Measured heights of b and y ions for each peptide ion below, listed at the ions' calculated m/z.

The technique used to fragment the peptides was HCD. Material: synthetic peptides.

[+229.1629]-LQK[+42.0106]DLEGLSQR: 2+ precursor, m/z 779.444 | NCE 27
175.119	55	y1
303.178	9	y2
343.254	69	b1
390.210	15	y3
471.313	33	b2
503.294	3	y4
528.300	4	b7(2+)
560.315	71	y5
641.418	16	b3
689.358	7	y6
756.445	100	b4
802.442	79	y7
869.529	12	b5
917.469	12	y8
998.572	21	b6
1055.593	12	b7
1087.574	4	y9
1168.677	8	b8
1215.633	7	y10
1383.768	5	b10

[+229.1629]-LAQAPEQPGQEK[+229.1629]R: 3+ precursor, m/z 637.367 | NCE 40
175.119	34	y1
266.692	24	y2(2+)
331.213	2	y3(2+)
343.254	60	b1
395.243	2	y4(2+)
414.291	52	b2
423.753	3	y5(2+)
472.280	28	y6(2+)
532.377	16	y2
536.309	16	y7(2+)
542.350	100	b3
600.830	2	y8(2+)
613.387	93	b4
649.357	34	y9(2+)
661.419	3	y3
684.875	14	y10(2+)
710.440	2	b5
748.905	6	y11(2+)
784.423	17	y12(2+)
839.482	26	b6
846.500	8	y5
868.491	8	b12(2+)
943.552	45	y6
967.541	11	b7
1071.611	6	y7
1200.653	4	y8
1297.706	28	y9
1368.743	7	y10
1378.716	1	b11
1567.839	1	y12

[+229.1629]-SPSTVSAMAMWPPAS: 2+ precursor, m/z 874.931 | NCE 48
177.087	8	y2
274.140	100	y3
317.202	46	b1
371.193	77	y4
501.287	22	b3
602.335	58	b4
701.403	32	b5
788.435	52	b6
859.472	56	b7
990.513	28	b8
1061.550	9	b9

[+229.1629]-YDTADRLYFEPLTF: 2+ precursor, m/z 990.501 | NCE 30
166.086	7	y1
267.134	40	y2
380.218	4	y3
393.234	15	b1
477.271	46	y4
508.260	66	b2
532.782	5	b7(2+)
606.313	5	y5
609.308	8	b3
614.314	28	b8(2+)
680.345	5	b4
687.848	13	b9(2+)
752.370	100	b10(2+)
753.382	30	y6
795.372	46	b5
800.896	38	b11(2+)
857.438	62	b12(2+)
907.962	41	b13(2+)
951.473	4	b6
1185.630	21	y9
1472.742	7	y12
1503.732	12	b10

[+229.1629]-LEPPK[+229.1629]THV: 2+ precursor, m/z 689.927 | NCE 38
255.145	10	y2
343.254	43	b1
356.193	3	y3
405.755	3	y5(2+)
454.282	21	y6(2+)
472.297	100	b2
512.334	12	b5(2+)
562.858	18	b6(2+)
569.350	8	b3
631.387	30	b7(2+)
713.451	5	y4
810.503	17	y5
907.556	95	y6
1036.599	14	y7

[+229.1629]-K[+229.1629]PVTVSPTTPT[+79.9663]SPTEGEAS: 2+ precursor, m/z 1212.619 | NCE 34
587.428	100	b1
685.426	41	b9(2+)
690.294	24	y7
777.326	5	y8
783.549	16	b3
824.460	14	b11(2+)
867.976	23	b12(2+)
884.597	28	b4
983.665	60	b5
1055.393	17	y10
1070.697	78	b6
1268.798	31	b8
1369.846	70	b9
1647.912	14	b11
1734.944	27	b12

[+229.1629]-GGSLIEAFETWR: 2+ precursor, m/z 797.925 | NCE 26
175.119	100	y1
287.192	16	b1
344.213	46	b2
361.198	14	y2
431.245	22	b3
462.246	58	y3
544.329	40	b4
591.289	8	y4
657.413	42	b5
738.357	10	y5
786.456	66	b6

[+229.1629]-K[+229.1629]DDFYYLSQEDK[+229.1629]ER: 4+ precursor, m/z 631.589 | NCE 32
175.119	19	y1
294.218	5	b1(2+)
331.213	40	y3(2+)
351.731	39	b2(2+)
388.727	15	y4(2+)
409.245	100	b3(2+)
453.248	2	y5(2+)
482.779	10	b4(2+)
517.277	2	y6(2+)
560.793	7	y7(2+)
564.310	24	b5(2+)
617.335	10	y8(2+)
645.842	34	b6(2+)
661.419	1	y3
698.867	13	y9(2+)
702.384	21	b7(2+)
740.731	5	b12(3+)
745.900	11	b8(2+)
776.446	2	y4
780.399	10	y10(2+)
783.745	31	b13(3+)
809.930	4	b9(2+)
853.933	57	y11(2+)
874.451	8	b10(2+)
905.489	2	y5
911.446	22	y12(2+)
931.964	15	b11(2+)
968.960	5	y13(2+)
1120.580	5	y7

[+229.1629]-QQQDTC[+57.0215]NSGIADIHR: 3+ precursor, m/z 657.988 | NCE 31
175.119	38	y1
312.178	18	y2
358.229	10	b1
362.709	8	y6(2+)
391.219	5	y7(2+)
425.262	33	y3
434.735	5	y8(2+)
486.287	33	b2
540.289	33	y4
571.772	10	y10(2+)
611.326	100	y5
614.346	31	b3
724.410	26	y6
729.373	49	b4
781.432	79	y7
830.421	64	b5
868.464	49	y8
982.506	41	y9
990.451	26	b6
1104.494	8	b7
1142.537	8	y10
1248.548	21	b9

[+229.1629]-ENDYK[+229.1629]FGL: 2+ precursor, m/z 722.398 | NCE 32
359.213	30	b1
473.256	11	b2
554.806	46	b5(2+)
588.283	100	b3
628.340	39	b6(2+)
656.851	23	b7(2+)
693.450	13	y4
751.346	11	b4
856.513	59	y5
971.540	7	y6
1085.583	16	y7